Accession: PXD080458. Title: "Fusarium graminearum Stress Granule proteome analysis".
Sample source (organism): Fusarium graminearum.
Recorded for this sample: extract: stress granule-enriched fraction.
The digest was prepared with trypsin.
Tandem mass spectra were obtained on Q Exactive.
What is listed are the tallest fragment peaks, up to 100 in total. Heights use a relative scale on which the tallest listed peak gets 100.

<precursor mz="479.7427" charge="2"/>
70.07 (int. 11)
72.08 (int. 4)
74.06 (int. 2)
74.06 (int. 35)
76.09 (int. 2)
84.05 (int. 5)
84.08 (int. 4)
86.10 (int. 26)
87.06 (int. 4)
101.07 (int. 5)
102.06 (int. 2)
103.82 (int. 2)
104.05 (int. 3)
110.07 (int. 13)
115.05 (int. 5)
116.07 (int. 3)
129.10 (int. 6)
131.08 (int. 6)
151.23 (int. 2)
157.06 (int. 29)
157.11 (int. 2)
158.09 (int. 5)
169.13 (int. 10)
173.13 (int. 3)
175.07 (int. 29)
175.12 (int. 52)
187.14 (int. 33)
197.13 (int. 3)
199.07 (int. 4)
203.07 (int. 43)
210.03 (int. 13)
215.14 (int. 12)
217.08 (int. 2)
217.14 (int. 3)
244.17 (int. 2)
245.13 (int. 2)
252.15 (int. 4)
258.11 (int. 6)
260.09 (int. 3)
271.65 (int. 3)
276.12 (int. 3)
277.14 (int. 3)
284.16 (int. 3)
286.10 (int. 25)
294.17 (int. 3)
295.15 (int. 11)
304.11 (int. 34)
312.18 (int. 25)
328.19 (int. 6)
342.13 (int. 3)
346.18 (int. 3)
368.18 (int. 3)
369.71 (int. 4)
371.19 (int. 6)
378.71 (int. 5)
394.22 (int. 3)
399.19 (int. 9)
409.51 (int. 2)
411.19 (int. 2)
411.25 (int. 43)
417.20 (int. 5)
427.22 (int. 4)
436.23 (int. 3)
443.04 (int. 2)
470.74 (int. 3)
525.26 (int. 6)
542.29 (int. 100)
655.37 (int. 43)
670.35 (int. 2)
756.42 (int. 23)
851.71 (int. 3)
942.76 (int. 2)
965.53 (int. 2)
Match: SDTLMVHR
Conf.: 0.99
PTMs: none
Elemental formula: C39H67N13O13S
Error: +0.7 ppm
Share of listed intensity explained: 80%
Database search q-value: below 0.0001
Source protein: NADH-ubiquinone oxidoreductase 24 kDa subunit, mitochondrial (FUG_LOCUS35063, A0A4U9EL48)
Residues: 79-86
Taxon: Gibberella zeae
Neutral mass: 957.471 Da
Residues the ladder does not order: none
Matched peaks:
- 72.08: immonium V
- 74.06: immonium T
- 86.10: immonium L/I
- 104.05: immonium M
- 110.07: immonium H
- 157.11: y1-H2O+
- 158.09: y1-NH3+
- 175.07: a2+
- 175.12: y1+
- 187.14: internal TL-CO
- 197.13: internal TL-H2O
- 199.07: internal DT-H2O
- 203.07: b2+
- 215.14: internal TL
- 217.08: internal DT
- 217.14: internal LM-CO
- 245.13: internal LM
- 271.65: y4++
- 276.12: a3+
- 286.10: b3-H2O+
- 294.17: y2-H2O+
- 295.15: y2-NH3+
- 304.11: b3+
- 312.18: y2+
- 328.19: y5++
- 346.18: internal TLM
- 368.18: internal MVH
- 369.71: y6-H2O++
- 378.71: y6++
- 394.22: y3-NH3+
- 399.19: b4-H2O+
- 411.25: y3+
- 417.20: b4+
- 427.22: y7-H2O++
- 436.23: y7++
- 470.74: p-H2O++
- 525.26: y4-NH3+
- 542.29: y4+
- 655.37: y5+
- 756.42: y6+